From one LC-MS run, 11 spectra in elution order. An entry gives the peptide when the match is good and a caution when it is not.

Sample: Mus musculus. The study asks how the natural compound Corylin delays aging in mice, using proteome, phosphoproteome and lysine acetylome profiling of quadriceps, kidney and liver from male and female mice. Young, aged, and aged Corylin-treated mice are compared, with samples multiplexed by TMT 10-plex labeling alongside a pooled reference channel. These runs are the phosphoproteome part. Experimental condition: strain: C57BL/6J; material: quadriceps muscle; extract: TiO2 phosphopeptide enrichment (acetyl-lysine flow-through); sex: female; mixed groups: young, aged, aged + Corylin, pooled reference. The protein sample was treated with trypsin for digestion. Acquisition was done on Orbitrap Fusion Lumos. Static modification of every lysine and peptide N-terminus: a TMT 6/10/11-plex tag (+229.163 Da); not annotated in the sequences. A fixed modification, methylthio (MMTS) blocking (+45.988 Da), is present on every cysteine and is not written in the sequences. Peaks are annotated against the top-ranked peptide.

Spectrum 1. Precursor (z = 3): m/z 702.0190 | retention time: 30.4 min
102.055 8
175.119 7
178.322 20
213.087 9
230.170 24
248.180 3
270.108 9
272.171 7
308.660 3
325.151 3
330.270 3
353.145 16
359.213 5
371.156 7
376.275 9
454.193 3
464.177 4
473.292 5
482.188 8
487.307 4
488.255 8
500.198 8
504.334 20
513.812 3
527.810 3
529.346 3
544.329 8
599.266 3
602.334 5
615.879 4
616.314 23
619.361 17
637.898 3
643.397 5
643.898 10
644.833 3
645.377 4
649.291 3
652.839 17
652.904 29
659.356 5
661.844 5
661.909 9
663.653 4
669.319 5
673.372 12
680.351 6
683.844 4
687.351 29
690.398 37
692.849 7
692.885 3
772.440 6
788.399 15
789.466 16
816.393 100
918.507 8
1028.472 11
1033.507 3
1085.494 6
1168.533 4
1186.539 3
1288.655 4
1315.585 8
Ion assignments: y3 +KAG 504.334, y4 +D 619.361, y5 +A 690.398, y6 +V 789.466, y7 +E 918.507, y11 1288.655, y11++ 644.833, b1 +E 359.213, b2 +E 488.255, b3 +Q 616.314, b4 +A 687.351, b5 +E 816.393, b7 +PD 1028.472, b8 +G 1085.494, b9 +T 1186.539, b10 +E 1315.585, y3-NH3 487.307, y4-NH3 602.334, y5-NH3 673.372, y6-NH3 772.440, b9-H2O 1168.533, a4 659.356, a5 788.399, internal PD 213.087, internal PDG 270.108, internal PDGT 371.156, internal DK 473.292, internal PDGTE 500.198, internal ADK 544.329, internal PDGTEV 599.266, internal VADK 643.397, imm E 102.055, tag ion 230.170
Top candidate: EEQAEPDGTEVADKAG
Chance of being right: 99%
Mods: only the fixed ones; Monoisotopic mass: 2103.0374 Da; Precursor error: -1.0 ppm; Measured neutral mass: 2103.035 Da

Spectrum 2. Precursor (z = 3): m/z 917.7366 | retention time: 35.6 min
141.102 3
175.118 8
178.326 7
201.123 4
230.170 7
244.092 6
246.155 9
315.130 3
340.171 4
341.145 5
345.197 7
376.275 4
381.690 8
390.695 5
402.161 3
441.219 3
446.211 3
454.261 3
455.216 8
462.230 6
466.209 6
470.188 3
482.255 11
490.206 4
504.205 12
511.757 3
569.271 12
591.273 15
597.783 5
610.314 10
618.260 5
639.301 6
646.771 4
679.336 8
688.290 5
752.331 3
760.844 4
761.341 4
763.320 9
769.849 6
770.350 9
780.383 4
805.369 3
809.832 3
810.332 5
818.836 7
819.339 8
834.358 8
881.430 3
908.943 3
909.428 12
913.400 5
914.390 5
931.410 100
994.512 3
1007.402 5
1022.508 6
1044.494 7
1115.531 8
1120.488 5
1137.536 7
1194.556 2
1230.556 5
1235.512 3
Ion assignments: y1 +R 175.118, y2 +A 246.155, y4 +SE 462.230, y5 +E 591.273, y7 +GD 763.320, y8 +A 834.358, y9 +P 931.410, y9++ 466.209, y10 +I 1044.494, y11 +A 1115.531, y12 +D 1230.556, b1 +D 345.197, b2 +H 482.255, b3 +Q 610.314, b6 +S(ph)TE 1007.402, b6++ 504.205, b7 +L 1120.488, b8 +D 1235.512, b8++ 618.260, b9++ +G 646.771, b12++ +TQD 818.836, y6-H2O 688.290, y9-H2O 913.400, y9-NH3 914.390, b4-H3PO4 679.336, b4-H3PO4++ 340.171, b5-H3PO4 780.383, b5-H3PO4++ 390.695, b6-H3PO4 909.428, b6-H3PO4++ 455.216, b7-H3PO4 1022.508, b7-H3PO4++ 511.757, b8-H3PO4 1137.536, b8-H3PO4++ 569.271, b9-H3PO4 1194.556, b9-H3PO4++ 597.783, b12-H3PO4++ 769.849, b12-H2O++ 809.832, b13-H3PO4++ 805.369, a2 454.261, internal QD 244.092, internal QDA 315.130, internal PAGD 341.145, internal DGTQ 402.161, internal PAGDE 470.188, tag ion 230.170, b12-H3PO4++ isotope 770.350, b12-H2O++ isotope 810.332, b12++ isotope 819.339
Top candidate: DHQS(ph)TELDGTQDAIPAGDESEAR
Chance of being right: 95%
Mods: phosphorylation on S4; Monoisotopic mass: 2750.1871 Da; Precursor error: +0.3 ppm; Measured neutral mass: 2750.188 Da

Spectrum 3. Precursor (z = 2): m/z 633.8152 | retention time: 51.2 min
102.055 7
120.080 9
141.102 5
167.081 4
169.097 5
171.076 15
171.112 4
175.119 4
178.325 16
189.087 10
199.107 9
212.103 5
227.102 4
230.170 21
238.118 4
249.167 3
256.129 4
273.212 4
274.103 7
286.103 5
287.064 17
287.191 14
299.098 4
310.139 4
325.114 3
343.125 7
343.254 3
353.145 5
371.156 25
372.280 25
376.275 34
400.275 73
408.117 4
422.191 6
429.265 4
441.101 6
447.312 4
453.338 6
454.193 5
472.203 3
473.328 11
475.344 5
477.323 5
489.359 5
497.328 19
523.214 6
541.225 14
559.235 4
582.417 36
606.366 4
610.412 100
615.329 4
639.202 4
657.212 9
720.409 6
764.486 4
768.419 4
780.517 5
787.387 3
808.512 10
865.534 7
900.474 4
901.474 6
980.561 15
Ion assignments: y2 +T(ph)S 287.064, y6 657.212, b1 +G 287.191, b2 +I 400.275, b3 +P 497.328, b4 +L 610.412, b6 +PT 808.512, b7 +G 865.534, b8 +D 980.561, y2-H3PO4 189.087, y4-H2O 441.101, y6-H3PO4 559.235, y6-H2O 639.202, a2 372.280, a4 582.417, a6 780.517, internal PT-CO 171.112, internal PT 199.107, internal PTG-H2O 238.118, internal PTG 256.129, internal TGD 274.103, internal PTGD 371.156, tag ion 230.170
Top candidate: GIPLPTGDT(ph)S
Chance of being right: 70%
Not ruled out: GIPLPTGDTS(ph), 30%
Measured neutral mass: 1265.616 Da

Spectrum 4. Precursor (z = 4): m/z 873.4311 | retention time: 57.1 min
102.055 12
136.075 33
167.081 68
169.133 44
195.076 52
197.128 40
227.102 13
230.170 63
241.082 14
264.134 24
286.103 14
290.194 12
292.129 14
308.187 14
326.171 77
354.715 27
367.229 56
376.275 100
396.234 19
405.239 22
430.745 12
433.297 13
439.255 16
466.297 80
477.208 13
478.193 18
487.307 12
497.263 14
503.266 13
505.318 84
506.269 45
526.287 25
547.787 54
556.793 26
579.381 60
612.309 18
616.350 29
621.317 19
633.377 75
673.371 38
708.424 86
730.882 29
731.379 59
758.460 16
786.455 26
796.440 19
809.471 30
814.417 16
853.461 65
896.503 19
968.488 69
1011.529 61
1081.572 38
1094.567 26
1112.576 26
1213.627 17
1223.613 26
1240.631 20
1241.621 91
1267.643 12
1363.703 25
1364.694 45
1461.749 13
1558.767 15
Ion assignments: y1 +K 376.275, y2 +E 505.318, y3 +Q 633.377, y4 +Y 796.440, y5 +G 853.461, y6 +N(deam) 968.488, y7 +L 1081.572, y10 +PGQ 1363.703, y11++ +P 730.882, b1 +H 367.229, b2 +V 466.297, b3 +L 579.381, b3++ 290.194, b4 +E 708.424, b4++ 354.715, b5 +T 809.471, b5++ 405.239, b6 +S 896.503, b7 +D 1011.529, b7++ 506.269, b8 +T 1112.576, b8++ 556.793, b9 +Q 1240.631, y2-H2O 487.307, y3-NH3 616.350, y3-H2O++ 308.187, y13-NH3++ 814.417, b5-H2O++ 396.234, b7-H2O++ 497.263, b8-H2O 1094.567, b8-H2O++ 547.787, b9-NH3 1223.613, b9-NH3++ 612.309, internal PV-CO 169.133, internal PV 197.128, internal YQ-CO 264.134, internal YQ 292.129, internal PVE 326.171, internal PVEI 439.255, internal GYQE 478.193, imm E 102.055, imm Y 136.075, tag ion 230.170, y11++ isotope 731.379
Top candidate: HVLETSDTQPVEIS(ph)PSPPGQLN(deam)GYQEK selected as M+1
Chance of being right: 90%
Mods: phosphorylation on S14 and deamidation on N22; Monoisotopic mass: 3488.7118 Da; Measured neutral mass: 3489.695 Da (M+1 peak)

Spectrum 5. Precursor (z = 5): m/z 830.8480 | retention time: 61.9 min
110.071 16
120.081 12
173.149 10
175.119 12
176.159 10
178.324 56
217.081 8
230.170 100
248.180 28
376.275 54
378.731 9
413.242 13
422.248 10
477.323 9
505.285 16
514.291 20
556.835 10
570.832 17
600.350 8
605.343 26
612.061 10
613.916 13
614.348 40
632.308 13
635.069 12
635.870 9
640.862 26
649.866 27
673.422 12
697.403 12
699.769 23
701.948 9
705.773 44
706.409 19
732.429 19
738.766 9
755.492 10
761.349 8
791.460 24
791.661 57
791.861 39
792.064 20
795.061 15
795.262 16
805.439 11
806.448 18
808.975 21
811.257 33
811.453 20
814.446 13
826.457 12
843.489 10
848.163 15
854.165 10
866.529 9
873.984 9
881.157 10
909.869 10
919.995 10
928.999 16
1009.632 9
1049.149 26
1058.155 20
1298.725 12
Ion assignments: y1 +K 376.275, y2 +T 477.323, b4++ 378.731, b5 +S 843.489, b5++ 422.248, b7++ +PS 514.291, b8++ +L 570.832, b9++ +S 614.348, b10 +A 1298.725, b10++ 649.866, b11++ +L 706.409, y7-H3PO4++ 613.916, y10-H3PO4++ 755.492, y15-H3PO4++ 1009.632, y16-H3PO4++ 1058.155, b5-NH3 826.457, b5-H2O++ 413.242, b7-H2O++ 505.285, b9-H2O++ 605.343, b10-H2O++ 640.862, b11-H2O++ 697.403, b13-H3PO4++ 805.439, b15-H3PO4++ 919.995, tag ion 230.170
Top candidate: RLQESPSLSALS(ph)ETQPPSPARPSVPKLS(ph)ITK selected as M+1
Chance of being right: 35%
Not ruled out: RLQESPSLSALSET(ph)QPPSPARPSVPKLS(ph)ITK selected as M+1, 30%; RLQESPSLSALSETQPPS(ph)PARPSVPKLS(ph)ITK selected as M+1, 10%; other, 25%
Measured neutral mass: 4149.204 Da (M+1 peak)

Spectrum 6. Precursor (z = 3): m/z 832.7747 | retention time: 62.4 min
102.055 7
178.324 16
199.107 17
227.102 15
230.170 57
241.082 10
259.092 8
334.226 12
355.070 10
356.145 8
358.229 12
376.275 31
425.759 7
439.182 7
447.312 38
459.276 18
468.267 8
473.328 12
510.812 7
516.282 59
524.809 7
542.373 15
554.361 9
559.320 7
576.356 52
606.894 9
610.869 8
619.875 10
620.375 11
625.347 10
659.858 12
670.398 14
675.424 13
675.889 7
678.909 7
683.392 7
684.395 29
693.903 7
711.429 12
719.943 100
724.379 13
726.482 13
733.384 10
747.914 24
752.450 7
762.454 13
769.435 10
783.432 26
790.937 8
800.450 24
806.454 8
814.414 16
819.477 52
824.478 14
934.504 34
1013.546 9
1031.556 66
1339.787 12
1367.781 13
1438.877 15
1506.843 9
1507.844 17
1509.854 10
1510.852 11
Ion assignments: y1 +K 376.275, y2 +A 447.312, y3 +E 576.356, y4 +V 675.424, y5 +S 762.454, y6 +G 819.477, y7 +N(deam) 934.504, y8 +P 1031.556, y8++ 516.282, b6++ 468.267, b7++ +L 524.809, b9++ +SN 625.347, b11++ +SE 733.384, y8-H2O 1013.546, b3-H3PO4 554.361, b4-H3PO4++ 334.226, b10-H3PO4++ 619.875, b10-H2O++ 659.858, b11-H3PO4 1367.781, b11-H3PO4++ 684.395, b11-H2O++ 724.379, internal EP-CO 199.107, internal EP 227.102, imm E 102.055, tag ion 230.170, b10-H3PO4++ isotope 620.375
Top candidate: VRS(ph)LLGLSNSEPN(deam)GSVEAK
Chance of being right: 90%
Mods: phosphorylation on S3 and deamidation on N13; Monoisotopic mass: 2495.3038 Da; Precursor error: -0.6 ppm; Measured neutral mass: 2495.302 Da

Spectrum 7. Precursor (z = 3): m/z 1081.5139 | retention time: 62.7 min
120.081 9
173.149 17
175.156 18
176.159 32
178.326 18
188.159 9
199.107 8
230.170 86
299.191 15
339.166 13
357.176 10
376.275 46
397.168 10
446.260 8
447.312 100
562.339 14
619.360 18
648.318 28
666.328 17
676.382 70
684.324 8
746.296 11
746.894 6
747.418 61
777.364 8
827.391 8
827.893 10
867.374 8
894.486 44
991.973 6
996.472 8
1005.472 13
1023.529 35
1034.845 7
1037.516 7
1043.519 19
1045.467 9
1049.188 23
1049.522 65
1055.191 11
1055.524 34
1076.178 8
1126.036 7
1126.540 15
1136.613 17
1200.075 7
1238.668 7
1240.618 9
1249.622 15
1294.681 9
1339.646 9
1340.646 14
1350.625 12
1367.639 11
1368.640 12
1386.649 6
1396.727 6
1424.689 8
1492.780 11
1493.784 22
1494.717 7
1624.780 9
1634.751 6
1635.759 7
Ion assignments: y1 +K 376.275, y2 +A 447.312, y3 +D 562.339, y4 +G 619.360, y5 +G 676.382, y6 +A 747.418, y7 +F 894.486, y8 +E 1023.529, y9 +L 1136.613, y11 +GT 1294.681, y13 +PT 1492.780, y13++ 746.894, b1 +S(ph) 397.168, b4 +FSD 746.296, y22-NH3++ 1240.618, b2-H3PO4 446.260, b4-H3PO4 648.318, b5-H3PO4 777.364, b10-H3PO4 1367.639, b10-H3PO4++ 684.324, b19-H3PO4++ 1126.036, internal TP 199.107, internal APST 357.176, imm F 120.081, tag ion 230.170, b19-H3PO4++ isotope 1126.540, b10-H3PO4 isotope 1368.640
Top candidate: S(ph)FSDEREFSAPSTPTGTLEFAGGDAK
Chance of being right: 98%
Mods: phosphorylation on S1; Monoisotopic mass: 3241.5222 Da; Precursor error: -0.7 ppm; Measured neutral mass: 3241.520 Da

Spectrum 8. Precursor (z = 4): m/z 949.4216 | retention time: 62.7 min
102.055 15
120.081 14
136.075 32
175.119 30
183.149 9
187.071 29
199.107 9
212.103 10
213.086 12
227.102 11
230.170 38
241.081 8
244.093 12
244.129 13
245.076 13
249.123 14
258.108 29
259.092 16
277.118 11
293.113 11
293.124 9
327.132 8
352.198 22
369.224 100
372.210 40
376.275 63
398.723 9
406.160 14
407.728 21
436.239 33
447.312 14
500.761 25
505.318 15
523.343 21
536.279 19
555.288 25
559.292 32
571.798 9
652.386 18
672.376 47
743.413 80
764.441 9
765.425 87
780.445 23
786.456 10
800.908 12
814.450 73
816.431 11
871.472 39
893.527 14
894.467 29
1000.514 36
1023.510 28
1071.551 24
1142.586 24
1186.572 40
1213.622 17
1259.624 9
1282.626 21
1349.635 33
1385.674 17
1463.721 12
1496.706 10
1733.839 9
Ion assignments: y1 +R 175.119, y3 +PP 369.224, y5 +GQ(deam) 555.288, y7 +PL 765.425, y8 +E 894.467, y9 +E 1023.510, y10 +Y 1186.572, y11 +Y 1349.635, y15 1733.839, b3 +EAE 559.292, b4 +L 672.376, b5 +A 743.413, b6 +A 814.450, b7 +G 871.472, b8 +E 1000.514, b9 +A 1071.551, b10 +A 1142.586, b11 +A 1213.622, b13 +GD 1385.674, y3-NH3 352.198, a6 786.456, internal GE 187.071, internal EP-CO 199.107, internal EP 227.102, internal EE-H2O 241.081, internal AGD 244.093, internal AGE 258.108, internal EE 259.092, internal YE 293.113, internal YY 327.132, imm E 102.055, imm Y 136.075, tag ion 230.170
Top candidate: EAELAAGEAAAGDS(ph)T(ph)PGSSPSSLYYEEPLGQ(deam)PPR
Chance of being right: 90%
Mods: phosphorylation on S14, phosphorylation on T15 and deamidation on Q31; Monoisotopic mass: 3793.6488 Da; Precursor error: +2.2 ppm; Measured neutral mass: 3793.657 Da

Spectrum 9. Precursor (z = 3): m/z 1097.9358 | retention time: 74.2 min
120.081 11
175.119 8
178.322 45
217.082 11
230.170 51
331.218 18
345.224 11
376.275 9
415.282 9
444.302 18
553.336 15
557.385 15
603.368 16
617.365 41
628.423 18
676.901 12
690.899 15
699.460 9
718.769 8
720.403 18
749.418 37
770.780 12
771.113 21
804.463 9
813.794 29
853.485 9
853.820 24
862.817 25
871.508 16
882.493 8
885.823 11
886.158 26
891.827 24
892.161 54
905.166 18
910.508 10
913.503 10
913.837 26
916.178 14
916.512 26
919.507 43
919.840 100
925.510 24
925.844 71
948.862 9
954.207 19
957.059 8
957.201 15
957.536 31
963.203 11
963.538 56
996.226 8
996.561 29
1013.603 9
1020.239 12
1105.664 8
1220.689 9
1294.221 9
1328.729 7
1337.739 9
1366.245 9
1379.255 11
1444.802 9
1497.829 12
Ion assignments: b1 +T 331.218, b2 +L 444.302, b3 +L 557.385, b4 +A 628.423, b5 +A 699.460, b7 +GD 871.508, b11 1497.829, b11++ 749.418, y2-H2O 217.082, b20-NH3++ 1328.729, b21-NH3++ 1379.255, imm F 120.081, tag ion 230.170
Top candidate: TLLAAGDKD(-h2o)GDGKIGVEEFSTLVAES
Chance of being right: 20%
Not ruled out: TLLAAGDKDGD(-h2o)GKIGVEEFSTLVAES, 20%; other, 60%
Measured neutral mass: 3290.786 Da

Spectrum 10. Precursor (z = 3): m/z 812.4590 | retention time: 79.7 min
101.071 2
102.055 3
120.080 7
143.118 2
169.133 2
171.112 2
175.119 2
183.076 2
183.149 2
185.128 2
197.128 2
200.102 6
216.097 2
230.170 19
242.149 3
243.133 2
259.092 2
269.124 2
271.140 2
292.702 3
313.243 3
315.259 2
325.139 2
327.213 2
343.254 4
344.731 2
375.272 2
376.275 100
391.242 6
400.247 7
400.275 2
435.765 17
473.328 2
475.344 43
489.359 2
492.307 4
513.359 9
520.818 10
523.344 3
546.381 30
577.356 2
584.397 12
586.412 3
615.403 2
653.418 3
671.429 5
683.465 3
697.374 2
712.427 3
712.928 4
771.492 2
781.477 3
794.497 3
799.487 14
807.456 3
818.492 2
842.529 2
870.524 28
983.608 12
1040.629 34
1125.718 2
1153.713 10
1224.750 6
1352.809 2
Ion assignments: y1 +K 376.275, y2 +V 475.344, y3 +A 546.381, y11++ 697.374, b1 +I 343.254, b2 +G 400.275, b3 +I 513.359, b4 +A 584.397, b5 +S 671.429, b6 +Q 799.487, b7 +A 870.524, b8 +L 983.608, b9 +G 1040.629, b10 +I 1153.713, b11 +A 1224.750, b12 +Q 1352.809, b5-H2O 653.418, b6-H2O 781.477, a1 315.259, a6 771.492, a7 842.529, a10 1125.718, internal GI-CO 143.118, internal GI 171.112, internal IA 185.128, internal QA 200.102, internal SQ 216.097, internal GIA 242.149, internal AQA 271.140, imm Q 101.071, tag ion 230.170
Top candidate: IGIASQALGIAQASLDCAVK selected as M+2
Chance of being right: 99%
Mods: only the fixed ones; Monoisotopic mass: 2432.3537 Da; Measured neutral mass: 2434.355 Da (M+2 peak)

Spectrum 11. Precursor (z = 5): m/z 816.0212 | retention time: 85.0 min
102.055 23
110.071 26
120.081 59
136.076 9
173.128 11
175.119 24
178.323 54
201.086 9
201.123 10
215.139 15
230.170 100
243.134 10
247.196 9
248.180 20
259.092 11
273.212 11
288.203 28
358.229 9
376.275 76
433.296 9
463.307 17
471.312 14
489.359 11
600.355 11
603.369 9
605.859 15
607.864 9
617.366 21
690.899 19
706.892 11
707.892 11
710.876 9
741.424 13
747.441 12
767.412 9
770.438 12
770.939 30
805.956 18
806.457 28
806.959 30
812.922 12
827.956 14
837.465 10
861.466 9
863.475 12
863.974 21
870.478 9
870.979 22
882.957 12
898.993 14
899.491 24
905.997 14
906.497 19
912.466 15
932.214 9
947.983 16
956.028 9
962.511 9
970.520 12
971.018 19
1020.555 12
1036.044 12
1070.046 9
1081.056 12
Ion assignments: y1 +R 175.119, y2 +L 288.203, y8++ 605.859, y11++ +SLE 770.438, y12++ +A 805.956, y13++ +E 870.478, y14++ +A 905.997, y15++ +E 970.520, b1 +Q 358.229, b2 +I 471.312, b3 +E 600.355, b6++ +QEK 607.864, b11++ 912.466, b12++ +A 947.983, y13-H2O++ 861.466, b8-H3PO4++ 706.892, b10-H3PO4++ 827.956, b11-H3PO4++ 863.475, b12-H3PO4++ 898.993, imm E 102.055, imm H 110.071, tag ion 230.170, y12++ isotope 806.457, y12++ 2nd isotope 806.959, b11-H3PO4++ isotope 863.974, b12-H3PO4++ isotope 899.491, y14++ isotope 906.497, y15++ isotope 971.018
Top candidate: QIEQEKS(ph)ELQ(deam)AALEEAEASLEHEEGKILR
Chance of being right: 85%
Not ruled out: QIEQ(deam)EKS(ph)ELQAALEEAEASLEHEEGKILR, 5%
Mods: phosphorylation on S7 and deamidation on Q10; Monoisotopic mass: 4075.0971 Da; Precursor error: -6.7 ppm; Measured neutral mass: 4075.070 Da